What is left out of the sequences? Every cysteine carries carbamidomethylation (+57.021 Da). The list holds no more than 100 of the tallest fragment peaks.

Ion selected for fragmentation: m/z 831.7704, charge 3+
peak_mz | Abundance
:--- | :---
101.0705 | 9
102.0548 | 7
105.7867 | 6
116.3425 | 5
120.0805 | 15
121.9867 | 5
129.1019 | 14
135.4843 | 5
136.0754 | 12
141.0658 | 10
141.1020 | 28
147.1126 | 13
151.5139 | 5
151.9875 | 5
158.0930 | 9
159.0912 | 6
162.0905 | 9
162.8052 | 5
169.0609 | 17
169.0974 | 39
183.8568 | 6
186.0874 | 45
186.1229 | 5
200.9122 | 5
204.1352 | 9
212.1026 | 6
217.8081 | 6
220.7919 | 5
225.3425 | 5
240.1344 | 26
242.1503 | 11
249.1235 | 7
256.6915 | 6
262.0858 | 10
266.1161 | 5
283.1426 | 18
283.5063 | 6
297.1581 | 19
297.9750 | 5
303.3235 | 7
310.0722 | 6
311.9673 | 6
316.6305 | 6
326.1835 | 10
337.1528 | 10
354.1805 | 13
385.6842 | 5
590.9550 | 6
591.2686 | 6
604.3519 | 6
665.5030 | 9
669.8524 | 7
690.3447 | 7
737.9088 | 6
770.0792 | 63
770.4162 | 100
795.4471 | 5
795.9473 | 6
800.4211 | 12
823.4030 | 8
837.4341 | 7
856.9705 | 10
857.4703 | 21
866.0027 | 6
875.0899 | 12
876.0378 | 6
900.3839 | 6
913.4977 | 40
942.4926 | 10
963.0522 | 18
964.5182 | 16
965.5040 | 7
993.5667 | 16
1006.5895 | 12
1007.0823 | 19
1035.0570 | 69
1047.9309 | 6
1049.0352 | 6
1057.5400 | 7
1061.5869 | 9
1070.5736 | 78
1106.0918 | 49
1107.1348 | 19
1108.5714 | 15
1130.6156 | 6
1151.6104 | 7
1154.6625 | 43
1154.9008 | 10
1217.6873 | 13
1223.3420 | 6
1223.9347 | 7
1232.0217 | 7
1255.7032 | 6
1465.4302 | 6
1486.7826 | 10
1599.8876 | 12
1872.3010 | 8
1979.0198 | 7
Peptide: ANPAAGSVILLENLRFHVEEEGK
Confidence: 90%
Modifications: none
Elemental formula: C110H177N31O35
Cleavages seen: 9 of 22
From protein: Phosphoglycerate kinase 1 (PGK1, P00558)
Location: 109-131
Taxon: Homo sapiens
Residues the ladder does not order: A1-N2, G6-V8, L11-V18
Annotation:
147.11: y1
204.14: y2
591.27: y5
800.42: y13++
913.50: y15++
1035.06: y18++
1070.57: y19++
1106.09: y20++
770.08: y21+++
186.09: b2
283.14: b3
354.18: b4
129.10: y1-H2O
186.12: y2-H2O
1061.59: y19-H2O++
169.06: b2-NH3
266.12: b3-NH3
337.15: b4-NH3
158.09: a2
326.18: a4
240.13: int. PAA
297.16: int. PAAG
102.05: immonium E
120.08: immonium F
770.42: y21+++ 13C

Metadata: Organism(s): Homo sapiens. Note that fragmentation was by HCD.